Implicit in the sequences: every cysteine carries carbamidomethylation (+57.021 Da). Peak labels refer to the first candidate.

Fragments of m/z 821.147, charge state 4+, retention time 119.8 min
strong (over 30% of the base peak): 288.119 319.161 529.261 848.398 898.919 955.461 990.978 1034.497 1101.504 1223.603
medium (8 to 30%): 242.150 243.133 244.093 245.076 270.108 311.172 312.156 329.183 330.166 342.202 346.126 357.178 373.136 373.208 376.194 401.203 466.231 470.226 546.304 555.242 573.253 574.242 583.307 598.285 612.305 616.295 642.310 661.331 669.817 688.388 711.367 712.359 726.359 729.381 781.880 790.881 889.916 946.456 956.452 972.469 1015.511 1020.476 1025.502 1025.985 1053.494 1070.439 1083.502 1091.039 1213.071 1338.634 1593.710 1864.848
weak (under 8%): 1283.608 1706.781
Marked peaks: 319.161 is y3 +N[Deamidated]GK; 466.231 is y4 +F; 1053.494 is y9; 1223.603 is y11 +GI; 612.305 is y11++; 1338.634 is y12 +D; 669.817 is y12++; 726.359 is y13++ +I; 790.881 is y14++ +E; 848.398 is y15++ +D; 898.919 is y16++ +T; 955.461 is y17++ +L; 990.978 is y18++ +A; 1034.497 is y19++ +S; 1091.039 is y20++ +I; 1213.071 is y22++ +DE; 288.119 is b3 +ATD; 401.203 is b4 +L; 529.261 is b5 +Q; 616.295 is b6 +S; 729.381 is b7 +I; 972.469 is b9 +QD; 1101.504 is b10 +E; 781.880 is y14-H2O++; 889.916 is y16-H2O++; 946.456 is y17-H2O++; 1025.502 is y19-H2O++; 1025.985 is y19-NH3++; 270.108 is b3-H2O; 598.285 is b6-H2O; 711.367 is b7-H2O; 712.359 is b7-NH3; 1083.502 is b10-H2O; 1283.608 is b12-H2O; 373.208 is a4; 242.150 is internal LQ; 243.133 is internal EI; 244.093 is internal QD; 245.076 is internal DE; 311.172 is internal LQS-H2O; 312.156 is internal TDL-H2O; 329.183 is internal LQS; 330.166 is internal TDL; 346.126 is internal TDE; 357.178 is internal DLQ; 373.136 is internal QDE
Likeliest peptide: ATDLQSIQDEISALTDEIDGISNRTEFN[Deamidated]GK
Posterior probability: 95%
PTMs: deamidation on N28
Elemental formula: C137H221N37O56
Calculated monoisotopic mass: 3280.5583 Da
Matched intensity: 84%
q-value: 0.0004
Residues whose order the peaks leave open: A1-D3, G20-I21, S22-E26, N28-K30

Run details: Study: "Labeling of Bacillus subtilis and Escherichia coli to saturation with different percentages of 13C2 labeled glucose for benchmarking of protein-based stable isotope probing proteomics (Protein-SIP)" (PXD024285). The study's record names Escherichia coli and Bacillus subtilis subsp. subtilis 6051-HGW. Cleaved with trypsin. Fragmentation by HCD; spectra measured on Q Exactive Plus.